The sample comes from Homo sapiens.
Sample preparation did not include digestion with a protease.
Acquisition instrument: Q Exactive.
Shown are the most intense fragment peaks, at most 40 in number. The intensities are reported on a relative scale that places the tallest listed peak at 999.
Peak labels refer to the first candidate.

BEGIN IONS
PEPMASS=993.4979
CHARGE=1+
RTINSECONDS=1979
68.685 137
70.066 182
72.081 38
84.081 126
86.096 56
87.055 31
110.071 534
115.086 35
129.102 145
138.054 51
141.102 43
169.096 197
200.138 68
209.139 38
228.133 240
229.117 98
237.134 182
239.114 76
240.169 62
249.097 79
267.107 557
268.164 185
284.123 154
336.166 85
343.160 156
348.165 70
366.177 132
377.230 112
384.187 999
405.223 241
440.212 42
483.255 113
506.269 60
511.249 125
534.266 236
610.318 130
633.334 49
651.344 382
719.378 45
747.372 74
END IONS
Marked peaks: immonium P at 70.066 | immonium V at 72.081 | immonium L/I at 86.096 | a1 at 87.055 | immonium H at 110.071 | internal-PA-CO at 141.102 | internal-PA at 169.096 | a2 at 200.138 | internal-VH-CO at 209.139 | b2 at 228.133 | y2-H2O at 229.117 | internal-VH at 237.134 | internal-HE-CO at 239.114 | internal-HE-H2O at 249.097 | internal-HE at 267.107 | internal-PAV at 268.164 | internal-DPA at 284.123 | b3 at 343.160 | y3-H2O at 366.177 | y3 at 384.187 | internal-PAVH at 405.223 | b4 at 440.212 | y4 at 483.255 | b5 at 511.249 | internal-PAVHE at 534.266 | b6 at 610.318 | y6-H2O at 633.334 | y6 at 651.344 | a7 at 719.378 | b7 at 747.372
Interpretation: NLDPAVHEV, very strong
PTMs: none | Elemental formula: C43H68N12O15 | Intensity explained: 86% | Backbone bonds with an ion: 6 of 8 | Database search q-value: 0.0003 | Source protein: GPN-loop GTPase 1 (GPN1, Q9HCN4) | Residues whose order the peaks leave open: N1-L2, E8-V9